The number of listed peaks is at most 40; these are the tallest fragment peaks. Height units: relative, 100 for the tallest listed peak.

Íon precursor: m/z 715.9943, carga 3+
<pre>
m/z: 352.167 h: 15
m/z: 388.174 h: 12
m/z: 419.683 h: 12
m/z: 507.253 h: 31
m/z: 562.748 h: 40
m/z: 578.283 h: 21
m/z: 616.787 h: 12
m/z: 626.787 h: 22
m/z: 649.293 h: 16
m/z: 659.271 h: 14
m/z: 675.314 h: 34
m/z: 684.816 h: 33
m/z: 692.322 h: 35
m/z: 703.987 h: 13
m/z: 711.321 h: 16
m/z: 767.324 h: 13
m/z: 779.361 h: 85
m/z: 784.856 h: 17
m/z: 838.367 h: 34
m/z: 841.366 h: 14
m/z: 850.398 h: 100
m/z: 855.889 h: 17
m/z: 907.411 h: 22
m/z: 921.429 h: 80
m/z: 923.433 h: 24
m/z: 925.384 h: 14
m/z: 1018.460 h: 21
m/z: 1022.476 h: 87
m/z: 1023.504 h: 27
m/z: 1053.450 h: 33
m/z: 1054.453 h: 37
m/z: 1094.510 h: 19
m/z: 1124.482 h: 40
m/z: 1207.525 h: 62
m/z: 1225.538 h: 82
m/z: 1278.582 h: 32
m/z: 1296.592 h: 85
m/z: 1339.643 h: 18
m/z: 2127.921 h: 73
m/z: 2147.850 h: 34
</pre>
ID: SN(deam)SRAYSASQATAASNAASSSR
Est. probability: 85%
PTMs: deamidation on N2 | Monoisotopic mass: 2144.9683 Da | Mass error: -3.3 ppm | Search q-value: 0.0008 | Residues whose order the peaks leave open: S1-S7, S19-R22
Assigned peaks:
419.68  b8²⁺
507.25  y5
562.75  b11²⁺
578.28  y6
675.31  y7-NH3
692.32  y7
767.32  b7
779.36  y8
784.86  b16²⁺
838.37  b8
850.40  y9
855.89  b18²⁺
921.43  y10
925.38  b9
1022.48  y11
1053.45  b10
1054.45  b10+i
1124.48  b11
1207.53  b12-H2O
1225.54  b12
1278.58  b13-H2O
1296.59  b13

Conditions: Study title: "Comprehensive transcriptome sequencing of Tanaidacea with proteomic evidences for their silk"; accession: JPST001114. Sample from Zeuxo ezoensis. The sample was digested using trypsin. The peptides were measured on timsTOF Pro.